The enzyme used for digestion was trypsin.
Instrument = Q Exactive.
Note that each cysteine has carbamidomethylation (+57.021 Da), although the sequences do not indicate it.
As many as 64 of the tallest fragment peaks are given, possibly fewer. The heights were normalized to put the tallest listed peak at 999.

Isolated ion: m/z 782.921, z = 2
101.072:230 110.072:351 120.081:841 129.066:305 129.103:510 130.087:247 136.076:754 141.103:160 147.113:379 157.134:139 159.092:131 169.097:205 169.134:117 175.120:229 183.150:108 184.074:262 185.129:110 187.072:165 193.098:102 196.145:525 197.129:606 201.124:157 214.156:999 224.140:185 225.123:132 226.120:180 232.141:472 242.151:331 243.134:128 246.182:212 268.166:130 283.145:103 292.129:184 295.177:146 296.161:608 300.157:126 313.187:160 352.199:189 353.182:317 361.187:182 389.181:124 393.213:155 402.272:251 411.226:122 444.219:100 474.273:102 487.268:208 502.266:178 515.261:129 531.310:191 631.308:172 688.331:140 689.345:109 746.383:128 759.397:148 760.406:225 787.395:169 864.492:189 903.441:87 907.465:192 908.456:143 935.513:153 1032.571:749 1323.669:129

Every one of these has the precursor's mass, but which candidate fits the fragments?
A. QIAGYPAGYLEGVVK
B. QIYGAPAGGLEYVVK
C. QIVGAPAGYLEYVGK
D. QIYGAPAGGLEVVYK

QIAGYPAGYLEGVVK (A). b and y ions matched in the spectrum: 10 for A, 7 for B, 3 for C and 6 for D.

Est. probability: 99%
Identified fragments:
m/z 101.07: a1
m/z 129.07: internal AG
m/z 129.10: y1-H2O
m/z 130.09: y1-NH3
m/z 136.08: imm(Y)
m/z 141.10: internal PA-CO
m/z 147.11: y1
m/z 157.13: internal IA-CO
m/z 169.10: internal PA
m/z 185.13: internal IA
m/z 187.07: internal EG
m/z 214.16: a2
m/z 224.14: b2-H2O
m/z 225.12: b2-NH3
m/z 226.12: internal PAG
m/z 242.15: b2
m/z 243.13: internal LE
m/z 246.18: y2
m/z 292.13: internal AGY
m/z 295.18: b3-H2O
m/z 296.16: b3-NH3
m/z 300.16: internal LEG
m/z 313.19: b3
m/z 352.20: b4-H2O
m/z 353.18: b4-NH3
m/z 389.18: internal AGYP
m/z 402.27: y4
m/z 502.27: internal PAGYL
m/z 515.26: b5-H2O
m/z 531.31: y5
m/z 631.31: internal PAGYLE
m/z 864.49: y8
m/z 903.44: b9-H2O
m/z 935.51: y9
m/z 1032.57: y10
m/z 1323.67: y13